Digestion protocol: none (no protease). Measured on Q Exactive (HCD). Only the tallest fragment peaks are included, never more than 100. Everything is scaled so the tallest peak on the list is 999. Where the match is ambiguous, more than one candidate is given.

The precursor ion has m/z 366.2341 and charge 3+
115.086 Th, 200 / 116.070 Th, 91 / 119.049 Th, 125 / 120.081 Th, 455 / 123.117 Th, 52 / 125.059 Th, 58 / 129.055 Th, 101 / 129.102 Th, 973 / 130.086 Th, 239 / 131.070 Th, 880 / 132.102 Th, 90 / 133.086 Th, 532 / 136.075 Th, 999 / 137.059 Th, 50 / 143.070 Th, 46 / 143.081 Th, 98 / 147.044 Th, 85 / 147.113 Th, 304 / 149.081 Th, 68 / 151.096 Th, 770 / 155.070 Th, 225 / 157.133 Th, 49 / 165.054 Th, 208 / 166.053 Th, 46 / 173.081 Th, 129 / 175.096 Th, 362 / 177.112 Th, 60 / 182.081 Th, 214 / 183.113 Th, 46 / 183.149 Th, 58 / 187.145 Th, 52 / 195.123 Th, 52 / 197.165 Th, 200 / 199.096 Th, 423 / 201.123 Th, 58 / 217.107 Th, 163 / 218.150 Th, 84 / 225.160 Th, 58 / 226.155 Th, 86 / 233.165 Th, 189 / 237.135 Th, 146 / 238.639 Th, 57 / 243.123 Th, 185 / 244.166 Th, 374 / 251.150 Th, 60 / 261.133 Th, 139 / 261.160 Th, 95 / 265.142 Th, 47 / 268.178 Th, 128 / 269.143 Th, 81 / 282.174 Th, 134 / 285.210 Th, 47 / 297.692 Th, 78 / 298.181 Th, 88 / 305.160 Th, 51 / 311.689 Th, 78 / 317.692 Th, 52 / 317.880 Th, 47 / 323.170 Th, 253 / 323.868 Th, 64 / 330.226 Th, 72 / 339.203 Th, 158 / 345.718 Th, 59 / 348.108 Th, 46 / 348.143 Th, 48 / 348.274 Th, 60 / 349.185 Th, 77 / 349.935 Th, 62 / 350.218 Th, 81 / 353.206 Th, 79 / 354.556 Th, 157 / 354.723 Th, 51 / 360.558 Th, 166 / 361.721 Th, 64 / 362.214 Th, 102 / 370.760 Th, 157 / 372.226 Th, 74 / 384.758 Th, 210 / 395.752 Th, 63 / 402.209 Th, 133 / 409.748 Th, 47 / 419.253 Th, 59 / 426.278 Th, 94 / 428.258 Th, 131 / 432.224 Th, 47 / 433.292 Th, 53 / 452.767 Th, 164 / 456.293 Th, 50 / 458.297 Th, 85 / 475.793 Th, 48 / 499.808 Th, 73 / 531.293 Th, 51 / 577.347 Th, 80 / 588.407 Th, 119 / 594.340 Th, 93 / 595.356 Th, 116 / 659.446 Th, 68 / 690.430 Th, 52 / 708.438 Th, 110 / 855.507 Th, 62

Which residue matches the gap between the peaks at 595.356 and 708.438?
The spacing comes out at 113.082. That corresponds to leucine or isoleucine (L/I), residue mass 113.084.

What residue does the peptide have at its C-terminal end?
Lysine (K).

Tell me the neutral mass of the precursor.
The m/z less the proton mass (1.00728), all multiplied by 3, is 1095.680 Da.

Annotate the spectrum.
| m/z | ion |
|---|---|
| 147.113 | y1 |
| 244.166 | y2 |
| 458.297 | y4 |
| 595.356 | y5 |
| 298.181 | y5^2 |
| 708.438 | y6 |
| 354.723 | y6^2 |
| 855.507 | y7 |
| 428.258 | y7^2 |
| 475.793 | b8^2 |
| 129.102 | y1-18 |
| 130.086 | y1-17 |
| 226.155 | y2-18 |
| 577.347 | y5-18 |
| 690.430 | y6-18 |
| 345.718 | y6-18^2 |
| 419.253 | y7-18^2 |
| 225.160 | b2-17 |
| 372.226 | b3-17 |
| 311.689 | b5-17^2 |
| 361.721 | b6-18^2 |
| 362.214 | b6-17^2 |
| 360.558 | precursor-17^3 |
| 120.081 | imm F |

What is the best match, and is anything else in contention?
- KIFLHTLPK - 99%

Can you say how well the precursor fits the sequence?
The calculated value is m/z 366.2341, and the resulting error is 0.0 ppm.

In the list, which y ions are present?
y1, y2, y4, y5, y6 and y7.